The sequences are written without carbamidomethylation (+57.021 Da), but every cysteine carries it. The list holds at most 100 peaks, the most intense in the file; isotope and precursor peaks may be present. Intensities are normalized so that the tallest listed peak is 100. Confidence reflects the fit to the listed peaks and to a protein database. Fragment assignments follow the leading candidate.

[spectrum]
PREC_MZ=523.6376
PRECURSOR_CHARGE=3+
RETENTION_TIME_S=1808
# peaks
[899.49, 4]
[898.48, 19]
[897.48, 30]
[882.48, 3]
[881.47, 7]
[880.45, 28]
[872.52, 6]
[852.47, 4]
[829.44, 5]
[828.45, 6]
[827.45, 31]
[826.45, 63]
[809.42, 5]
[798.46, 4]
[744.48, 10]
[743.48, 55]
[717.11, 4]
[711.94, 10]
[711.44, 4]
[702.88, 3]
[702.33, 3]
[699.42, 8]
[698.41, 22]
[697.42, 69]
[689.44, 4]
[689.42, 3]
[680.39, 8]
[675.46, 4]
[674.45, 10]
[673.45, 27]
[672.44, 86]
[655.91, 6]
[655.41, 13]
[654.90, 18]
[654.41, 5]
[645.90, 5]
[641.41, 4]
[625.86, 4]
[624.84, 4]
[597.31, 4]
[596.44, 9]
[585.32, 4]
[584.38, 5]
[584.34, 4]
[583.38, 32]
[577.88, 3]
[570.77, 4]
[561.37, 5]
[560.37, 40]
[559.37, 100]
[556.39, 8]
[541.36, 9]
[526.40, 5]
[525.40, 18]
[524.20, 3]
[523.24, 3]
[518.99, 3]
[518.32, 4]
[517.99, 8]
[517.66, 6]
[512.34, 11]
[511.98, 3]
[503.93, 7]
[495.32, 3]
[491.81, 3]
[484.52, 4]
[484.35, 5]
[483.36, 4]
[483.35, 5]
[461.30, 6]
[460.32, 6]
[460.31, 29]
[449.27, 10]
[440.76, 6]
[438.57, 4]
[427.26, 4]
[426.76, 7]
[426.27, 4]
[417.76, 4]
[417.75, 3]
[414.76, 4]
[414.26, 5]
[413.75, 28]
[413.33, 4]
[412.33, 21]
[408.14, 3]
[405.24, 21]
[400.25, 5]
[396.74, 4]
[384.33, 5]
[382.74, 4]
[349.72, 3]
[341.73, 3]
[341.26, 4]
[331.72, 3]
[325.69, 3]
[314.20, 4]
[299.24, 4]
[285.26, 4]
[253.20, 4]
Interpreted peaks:
- y(5), 559.37
- y(6), 672.44
- b(6), 697.42
- b(7), 826.45
- y(7), 743.48
- y(5) 13C, 560.37
- b(5), 583.38
- b(7) 13C, 827.45
- b(8), 897.48
- y(4), 460.31
- b(8)-NH3, 880.45
- b(7)^2, 413.75
- y(6) 13C, 673.45
- b(6) 13C, 698.41
- b(8) 13C, 898.48
- b(12)^2, 654.90
- b(4), 512.34
- b(8)^2, 449.27
- y(7) 13C, 744.48
- y(5)-H2O, 541.36
- b(8)-NH3 13C, 881.47
- y(8), 872.52
- b(5) 13C, 584.34
Sequence: IRIEANEALVKALE (99%)
Modifications: none | Molecular formula: C69H121N19O22 | Calculated monoisotopic mass: 1567.8934 Da | Backbone bonds with an ion: 8 of 13 | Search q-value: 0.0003 | Source protein: ATP synthase F(1) complex subunit delta, mitochondrial (ATP5F1D, P30049) | Residues: 155-168 | Protein's organism: Homo sapiens | Peptide ends: one end was not made by the enzyme | Residues whose order the peaks leave open: I1-E4, K11-A12, L13-E14

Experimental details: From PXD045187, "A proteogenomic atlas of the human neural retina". Sample organism: Homo sapiens. Recorded for this sample: material: neural retina; clinical group: healthy (no visual impairment). Enzyme: chymotrypsin. The spectra were recorded on timsTOF Pro 2. MS2 resolution: low (0.5 m/z tolerance).